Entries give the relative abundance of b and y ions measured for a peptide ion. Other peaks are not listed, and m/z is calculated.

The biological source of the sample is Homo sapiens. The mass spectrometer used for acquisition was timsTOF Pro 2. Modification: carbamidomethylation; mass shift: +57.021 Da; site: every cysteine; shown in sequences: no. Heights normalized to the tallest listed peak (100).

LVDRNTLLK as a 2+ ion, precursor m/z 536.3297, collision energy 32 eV
260.197 12 y2
373.281 51 y3
484.288 73 b4
598.331 62 b5
699.378 38 b6
744.473 44 y6
812.462 12 b7
859.500 13 y7
925.547 100 b8
958.568 12 y8

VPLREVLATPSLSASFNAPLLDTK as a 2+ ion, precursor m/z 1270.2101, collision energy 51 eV
363.187 85 y3
476.271 100 y4
686.408 39 y6
757.445 61 y7
1276.762 17 b12

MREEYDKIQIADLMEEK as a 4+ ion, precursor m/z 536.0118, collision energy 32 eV
288.149 4 b2
405.198 17 y3
533.255 49 b8^2
536.238 100 y4
546.234 12 b4
597.285 26 b9^2
649.323 38 y5
709.297 5 b5
746.859 4 b12^2
764.349 10 y6
824.324 26 b6
835.387 6 y7
952.419 4 b7

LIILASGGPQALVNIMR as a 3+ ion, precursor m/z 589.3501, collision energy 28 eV
227.175 67 b2
340.259 55 b3
419.243 72 y3
521.297 65 y9^2
524.381 30 b5
533.286 19 y4
632.355 100 y5
657.353 17 y13^2
745.439 91 y6
816.476 41 y7
1041.587 16 y9
1242.662 76 y12

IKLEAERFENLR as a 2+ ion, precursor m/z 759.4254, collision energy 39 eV
242.186 34 b2
355.270 43 b3
402.246 77 y3
531.289 29 y4
678.357 50 y5
834.458 100 y6
840.494 14 b7
963.501 31 y7
1034.538 16 y8
1116.605 46 b9
1163.580 18 y9
1230.648 85 b10
1276.664 50 y10
1343.732 16 b11

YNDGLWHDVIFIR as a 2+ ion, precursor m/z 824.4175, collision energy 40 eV
435.271 33 y3
450.162 55 b4
548.355 70 y4
563.246 39 b5
647.424 16 y5
749.325 19 b6
762.451 30 y6
886.384 52 b7
899.510 75 y7
1085.589 100 y8
1198.673 39 y9
1213.564 15 b10
1255.695 73 y10

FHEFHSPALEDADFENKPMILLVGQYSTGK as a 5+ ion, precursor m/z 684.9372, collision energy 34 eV
285.135 18 b2
305.182 50 y3
392.214 23 y4
414.177 86 b3
477.217 20 b8^2
533.759 41 b9^2
555.277 22 y5
561.246 47 b4
598.280 59 b10^2
655.363 23 y12^2
655.794 87 b11^2
683.336 30 y6
691.312 50 b12^2
698.305 20 b5
740.357 100 y7
748.826 40 b13^2
785.337 22 b6
822.360 12 b14^2
839.426 11 y8
943.903 18 b16^2
952.510 37 y9
953.426 11 b8
1056.477 77 b18^2
1065.594 9 y10
1066.510 19 b9
1178.539 64 b20^2

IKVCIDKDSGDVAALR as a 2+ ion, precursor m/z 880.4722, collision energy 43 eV
242.186 58 b2
288.203 100 y2
341.255 58 b3
359.240 44 y3
501.285 100 b4
529.346 58 y5
701.394 77 y7
729.396 38 b6
788.426 62 y8
857.491 44 b7
903.453 25 y9
972.518 19 b8
1031.548 100 y10
1116.572 40 b10
1146.575 23 y11
1231.599 23 b11
1259.659 46 y12
1330.667 46 b12
1419.690 21 y13
1518.758 40 y14

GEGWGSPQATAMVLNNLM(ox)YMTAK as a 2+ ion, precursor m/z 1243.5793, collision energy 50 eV
450.238 26 y4
760.337 100 y6
873.421 26 y7
987.464 95 y8
1101.507 89 y9
1613.738 61 b16

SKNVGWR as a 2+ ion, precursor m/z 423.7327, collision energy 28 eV
216.134 20 b2
330.177 18 b3
361.198 4 y2
418.220 51 y3
429.246 15 b4
486.267 4 b5
517.288 87 y4
631.331 100 y5
759.426 8 y6

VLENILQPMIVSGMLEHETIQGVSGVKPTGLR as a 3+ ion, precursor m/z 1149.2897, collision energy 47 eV
456.245 37 b4
569.329 12 b5
671.420 99 y6
810.472 26 b7
1151.649 53 b10
1318.699 100 y25^2
1382.728 81 y26^2
1439.270 54 y27^2